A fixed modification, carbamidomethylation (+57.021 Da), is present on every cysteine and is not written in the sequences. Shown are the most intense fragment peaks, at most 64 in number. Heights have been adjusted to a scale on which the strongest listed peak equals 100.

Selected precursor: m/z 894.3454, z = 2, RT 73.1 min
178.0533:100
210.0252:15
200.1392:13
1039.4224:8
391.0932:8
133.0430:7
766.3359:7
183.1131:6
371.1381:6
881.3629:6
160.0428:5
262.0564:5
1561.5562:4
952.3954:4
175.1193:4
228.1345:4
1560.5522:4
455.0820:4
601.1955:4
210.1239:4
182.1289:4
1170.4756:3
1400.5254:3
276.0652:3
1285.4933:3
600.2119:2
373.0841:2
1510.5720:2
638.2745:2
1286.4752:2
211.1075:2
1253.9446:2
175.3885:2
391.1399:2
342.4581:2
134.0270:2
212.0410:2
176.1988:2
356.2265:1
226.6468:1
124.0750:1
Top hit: QVCDDMSADGATCAMR (prob. 99%)
Modified residues: only the fixed ones
Elemental formula: C66H110N22O28S4
Monoisotopic mass: 1786.6743 Da
Mass error: +1.1 ppm
From protein: Dehydrogenase-like protein (LtaPh_2510800, A0A640KNF0)
Species: Leishmania tarentolae
Order taken from the database: Q1-V2, G10-A11, T12-M15
Fragment annotation:
133.0430 imm. C(cam)
175.1193 y1
200.1392 a2
210.1239 b2-H2O
211.1075 b2-NH3
228.1345 b2
371.1381 b3-NH3
391.0932 internal CDD
600.2119 b5-H2O
601.1955 b5-NH3
638.2745 y5
766.3359 y7
881.3629 y8
952.3954 y9
1039.4224 y10
1170.4756 y11
1285.4933 y12
1400.5254 y13
1560.5522 y14
1561.5562 y14 M+1

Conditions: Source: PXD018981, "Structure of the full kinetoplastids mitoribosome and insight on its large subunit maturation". Species listed for the study: Leishmania tarentolae and Trypanosoma cruzi cruzi. Enzyme: trypsin. MS/MS acquired on Q Exactive.